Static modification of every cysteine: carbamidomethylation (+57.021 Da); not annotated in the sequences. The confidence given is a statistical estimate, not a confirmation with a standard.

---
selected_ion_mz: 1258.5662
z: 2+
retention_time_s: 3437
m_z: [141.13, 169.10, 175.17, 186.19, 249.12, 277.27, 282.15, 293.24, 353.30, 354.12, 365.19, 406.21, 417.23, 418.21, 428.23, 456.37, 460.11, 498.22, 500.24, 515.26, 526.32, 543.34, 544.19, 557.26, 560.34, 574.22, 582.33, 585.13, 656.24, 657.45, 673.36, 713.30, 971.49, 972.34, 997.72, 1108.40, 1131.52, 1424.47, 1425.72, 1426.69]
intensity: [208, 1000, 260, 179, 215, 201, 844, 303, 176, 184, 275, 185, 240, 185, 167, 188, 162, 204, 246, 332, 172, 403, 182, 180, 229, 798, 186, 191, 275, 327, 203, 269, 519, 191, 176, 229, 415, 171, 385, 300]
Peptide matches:
* PALYEVPDGEWQCPACQPATAR (prob. 0.90)
Modifications: only the fixed ones | Backbone bonds with an ion: 9 of 21 | Protein's organism: Homo sapiens | Neutral mass: 2515.118 Da | Residues the ladder does not order: P1-A2, Y4-E5, P7-Q12, P14-Q17, A19-A21
Fragment annotation: 141.13 -> a2, 169.10 -> b2, 175.17 -> y1, 282.15 -> b3, 417.23 -> a4, 418.21 -> y4, 428.23 -> b4-17, 498.22 -> y5-17, 515.26 -> y5, 557.26 -> b5-17, 574.22 -> b5, 673.36 -> b6, 971.49 -> y9, 972.34 -> y9 M+1, 1131.52 -> y10

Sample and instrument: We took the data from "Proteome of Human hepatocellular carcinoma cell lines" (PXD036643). Sample: Homo sapiens. Experimental condition: run type: fraction series; strain: HCCLM3; material: cultured cells; health: hepatocellular carcinoma; medium: DMEM with 10% fetal bovine serum; extract: whole-cell lysate tryptic peptides, high-pH reversed-phase fractionated; fraction: 3. Digest: trypsin. MS instrument: Q Exactive HF | fragmentation: HCD. Expect fragment mass errors of up to 0.5 m/z.